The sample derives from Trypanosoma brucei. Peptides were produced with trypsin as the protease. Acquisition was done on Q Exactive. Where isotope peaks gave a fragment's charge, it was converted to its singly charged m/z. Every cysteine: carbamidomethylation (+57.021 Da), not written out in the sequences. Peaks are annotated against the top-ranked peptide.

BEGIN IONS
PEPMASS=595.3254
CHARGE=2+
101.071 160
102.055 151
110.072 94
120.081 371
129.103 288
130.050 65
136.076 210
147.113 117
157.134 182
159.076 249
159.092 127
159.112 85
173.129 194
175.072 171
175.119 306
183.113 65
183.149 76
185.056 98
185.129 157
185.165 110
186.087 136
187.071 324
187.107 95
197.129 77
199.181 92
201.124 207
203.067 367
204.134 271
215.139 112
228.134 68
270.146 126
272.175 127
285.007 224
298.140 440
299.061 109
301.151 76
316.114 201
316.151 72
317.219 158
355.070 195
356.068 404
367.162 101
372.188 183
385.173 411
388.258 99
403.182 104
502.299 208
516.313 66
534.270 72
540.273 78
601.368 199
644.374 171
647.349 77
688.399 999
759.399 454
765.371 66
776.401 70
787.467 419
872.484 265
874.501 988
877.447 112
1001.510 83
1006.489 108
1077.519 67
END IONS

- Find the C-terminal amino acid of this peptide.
  That is lysine (K).

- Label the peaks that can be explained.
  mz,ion
688.40,y7
874.50,y9
298.14,b3-H2O
787.47,y8
385.17,b4-H2O
203.07,b2
129.10,y1-H2O
204.13,y2
502.30,y5
201.12,internal-SL
601.37,y6
173.13,internal-SL-CO
372.19,internal-SVNA
157.13,internal-AL-CO
175.07,a2
317.22,y3
185.13,internal-AL
186.09,internal-NA
147.11,y1
403.18,b4
388.26,y4
185.06,b2-H2O
187.11,y2-NH3
301.15,internal-SVN
316.15,b3
183.11,internal-SL-H2O

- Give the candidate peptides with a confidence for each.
  DSLSVSVNALGK
Confidence in the match: 99%
Could also be: none in contention

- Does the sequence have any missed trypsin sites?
  None present.

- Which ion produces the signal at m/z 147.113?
  m/z: 147.113 | Ion: y1 | Description: the last residue (K), charge 1+

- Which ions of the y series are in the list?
  y1, y2, y3, y4, y5, y6, y7, y8 and y9.